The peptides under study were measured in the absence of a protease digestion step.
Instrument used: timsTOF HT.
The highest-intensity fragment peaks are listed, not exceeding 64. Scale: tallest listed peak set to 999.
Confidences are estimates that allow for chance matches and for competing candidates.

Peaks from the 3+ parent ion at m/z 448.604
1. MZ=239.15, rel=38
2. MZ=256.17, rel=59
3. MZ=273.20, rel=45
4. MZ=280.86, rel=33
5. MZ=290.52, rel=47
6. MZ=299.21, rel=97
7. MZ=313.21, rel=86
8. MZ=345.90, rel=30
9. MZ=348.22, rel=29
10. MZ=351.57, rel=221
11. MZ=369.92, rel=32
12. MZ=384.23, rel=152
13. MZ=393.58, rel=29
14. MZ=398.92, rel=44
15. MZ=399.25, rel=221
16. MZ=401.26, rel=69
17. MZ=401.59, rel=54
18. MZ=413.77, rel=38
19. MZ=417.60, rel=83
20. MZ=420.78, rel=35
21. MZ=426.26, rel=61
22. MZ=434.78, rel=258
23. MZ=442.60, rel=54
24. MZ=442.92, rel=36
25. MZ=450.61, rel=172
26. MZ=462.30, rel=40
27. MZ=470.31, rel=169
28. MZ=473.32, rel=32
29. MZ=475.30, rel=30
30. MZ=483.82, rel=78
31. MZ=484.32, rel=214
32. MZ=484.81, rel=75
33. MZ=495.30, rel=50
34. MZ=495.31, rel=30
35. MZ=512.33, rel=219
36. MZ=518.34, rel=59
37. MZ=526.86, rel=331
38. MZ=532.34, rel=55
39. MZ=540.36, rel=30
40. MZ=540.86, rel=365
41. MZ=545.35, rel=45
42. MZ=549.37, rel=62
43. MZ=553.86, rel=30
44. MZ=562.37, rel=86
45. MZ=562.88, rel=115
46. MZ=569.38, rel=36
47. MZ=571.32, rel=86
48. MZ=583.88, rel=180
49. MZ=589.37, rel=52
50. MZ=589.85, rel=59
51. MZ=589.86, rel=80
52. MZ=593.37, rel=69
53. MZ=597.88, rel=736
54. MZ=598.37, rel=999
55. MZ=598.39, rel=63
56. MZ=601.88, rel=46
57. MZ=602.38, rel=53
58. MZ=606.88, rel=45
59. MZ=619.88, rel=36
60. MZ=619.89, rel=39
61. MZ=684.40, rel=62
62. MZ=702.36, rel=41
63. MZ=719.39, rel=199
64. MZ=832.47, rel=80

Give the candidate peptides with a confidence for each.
{"RVQKLSRVINM": "99%"}

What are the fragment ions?
m/z 239.15: b_2-NH3
m/z 256.17: b_2
m/z 313.21: b_5^2+
m/z 348.22: b_6-NH3^2+
m/z 384.23: b_3
m/z 426.26: b_7-NH3^2+
m/z 434.78: b_7^2+
m/z 442.60: prec-H2O^3+
m/z 442.92: prec-NH3^3+
m/z 475.30: b_8-H2O^2+
m/z 484.32: b_8^2+
m/z 495.30: b_4-NH3
m/z 512.33: b_4
m/z 532.34: b_9-NH3^2+
m/z 540.86: b_9^2+
m/z 589.37: b_10-NH3^2+
m/z 597.88: b_10^2+
m/z 702.36: y_6-NH3
m/z 719.39: y_6
m/z 832.47: y_7

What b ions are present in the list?
b2, b3, b4, b5, b7, b8, b9 and b10.

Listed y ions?
y6 and y7.